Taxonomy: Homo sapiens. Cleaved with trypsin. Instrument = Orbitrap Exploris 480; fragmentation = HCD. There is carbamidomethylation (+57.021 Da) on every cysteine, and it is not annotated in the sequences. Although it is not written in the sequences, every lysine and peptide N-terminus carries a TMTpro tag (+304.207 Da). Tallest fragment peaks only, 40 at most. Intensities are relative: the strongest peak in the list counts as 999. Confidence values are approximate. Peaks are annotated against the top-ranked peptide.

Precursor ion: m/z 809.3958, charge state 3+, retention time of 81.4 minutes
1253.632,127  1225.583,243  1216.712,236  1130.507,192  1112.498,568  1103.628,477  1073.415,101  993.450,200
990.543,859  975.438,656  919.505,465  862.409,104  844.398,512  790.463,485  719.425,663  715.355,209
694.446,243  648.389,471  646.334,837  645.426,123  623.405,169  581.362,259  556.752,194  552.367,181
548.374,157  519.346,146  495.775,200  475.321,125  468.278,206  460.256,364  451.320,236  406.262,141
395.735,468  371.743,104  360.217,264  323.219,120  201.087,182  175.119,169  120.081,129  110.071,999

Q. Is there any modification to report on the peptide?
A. Yes, the peptide carries phosphorylation on S13.

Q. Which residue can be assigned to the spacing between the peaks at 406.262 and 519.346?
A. Peak-to-peak difference 113.084; matches leucine or isoleucine (L/I), residue mass 113.084.

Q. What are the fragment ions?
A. 175.119 [y_1 +R], 646.334 [y_5], 1073.415 [y_8 +MES[Phospho]], 406.262 [b_1 +T], 519.346 [b_2 +I], 648.389 [b_3 +E], 719.425 [b_4 +A], 790.463 [b_5 +A], 919.505 [b_6 +E], 990.543 [b_7 +A], 1103.628 [b_8 +L], 1216.712 [b_9 +L], 715.355 [y_6-H3PO4], 844.398 [y_7-H3PO4], 975.438 [y_8-H3PO4], 1112.498 [y_9-H3PO4], 556.752 [y_9-H3PO4^2], 1225.583 [y_10-H3PO4], 201.087 [int. EA], 110.071 [immonium H]

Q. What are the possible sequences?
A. TIEAAEALLHMES[Phospho]PTCLR, secure, 99%